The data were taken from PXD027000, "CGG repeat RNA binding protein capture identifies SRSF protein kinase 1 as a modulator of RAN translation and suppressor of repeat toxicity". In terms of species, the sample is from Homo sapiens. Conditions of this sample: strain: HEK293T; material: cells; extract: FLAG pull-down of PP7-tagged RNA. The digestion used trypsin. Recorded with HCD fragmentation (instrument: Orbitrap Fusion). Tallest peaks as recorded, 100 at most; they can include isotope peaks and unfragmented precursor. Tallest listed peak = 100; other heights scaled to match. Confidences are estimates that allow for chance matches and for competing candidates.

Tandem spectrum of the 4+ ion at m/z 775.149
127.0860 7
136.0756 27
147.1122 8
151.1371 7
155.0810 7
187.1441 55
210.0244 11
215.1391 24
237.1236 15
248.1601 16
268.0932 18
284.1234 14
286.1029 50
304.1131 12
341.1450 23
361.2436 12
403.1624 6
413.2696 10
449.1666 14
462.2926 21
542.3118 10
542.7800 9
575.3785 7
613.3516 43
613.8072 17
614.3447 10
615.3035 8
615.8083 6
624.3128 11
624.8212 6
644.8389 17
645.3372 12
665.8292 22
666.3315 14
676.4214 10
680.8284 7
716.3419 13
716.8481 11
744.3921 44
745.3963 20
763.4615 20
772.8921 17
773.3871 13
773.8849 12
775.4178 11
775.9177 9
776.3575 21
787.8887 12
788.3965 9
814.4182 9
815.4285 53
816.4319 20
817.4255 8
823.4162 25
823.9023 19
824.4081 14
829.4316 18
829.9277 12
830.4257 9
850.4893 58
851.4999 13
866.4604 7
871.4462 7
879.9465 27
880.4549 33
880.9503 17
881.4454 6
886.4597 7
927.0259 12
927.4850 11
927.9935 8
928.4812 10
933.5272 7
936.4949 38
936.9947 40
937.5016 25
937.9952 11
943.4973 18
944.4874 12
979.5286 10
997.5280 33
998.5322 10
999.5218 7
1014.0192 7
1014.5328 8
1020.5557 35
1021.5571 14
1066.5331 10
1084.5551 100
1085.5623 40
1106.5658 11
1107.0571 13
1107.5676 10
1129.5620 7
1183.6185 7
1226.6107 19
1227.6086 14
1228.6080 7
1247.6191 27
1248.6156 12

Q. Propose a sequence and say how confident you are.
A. TLTSQDDK[Label:2H(4)]PLNYGHALLPGEGAAMAEYVK[Label:2H(4)]
Confidence: 99%

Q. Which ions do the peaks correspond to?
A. 136.0756 is immonium Y | 151.1371 is y1 | 187.1441 is a2 | 215.1391 is b2 | 284.1234 is int(PGE) | 341.1450 is int(PGEG) | 403.1624 is int(AMAE) | 413.2696 is y3 | 542.3118 is y4 | 613.3516 is y5 | 613.8072 is y12²⁺ | 744.3921 is y6 | 745.3963 is y6 isotope | 787.8887 is b14²⁺ | 788.3965 is b14²⁺ isotope | 814.4182 is b15-H2O²⁺ | 815.4285 is y7 | 816.4319 is y7 isotope | 823.4162 is b15²⁺ | 871.4462 is b16-NH3²⁺ | 879.9465 is b16²⁺ | 880.4549 is b16²⁺ isotope | 880.9503 is b16²⁺ 2nd isotope | 881.4454 is b16²⁺ 3rd isotope | 886.4597 is y8 | 927.4850 is b17-H2O²⁺ | 927.9935 is b17-H2O²⁺ isotope | 936.4949 is b17²⁺ | 936.9947 is b17²⁺ isotope | 937.5016 is b17²⁺ 2nd isotope | 937.9952 is b17²⁺ 3rd isotope | 943.4973 is y9 | 999.5218 is y28³⁺ | 1106.5658 is b21²⁺ | 1129.5620 is y11 | 1226.6107 is y12 | 1227.6086 is y12 isotope | 1228.6080 is y12 2nd isotope

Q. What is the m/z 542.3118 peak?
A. The ion y4 gives the peak at m/z 542.3118; it corresponds to the last 4 residues (EYVK), charge 1+.

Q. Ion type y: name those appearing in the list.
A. y1, y3, y4, y5, y6, y7, y8, y9, y11, y12 and y28.

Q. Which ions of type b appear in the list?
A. b2, b14, b15, b16, b17 and b21.

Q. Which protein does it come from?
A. NF-kappa-B-activating protein (NKAP, Q8N5F7), residues 298 to 326.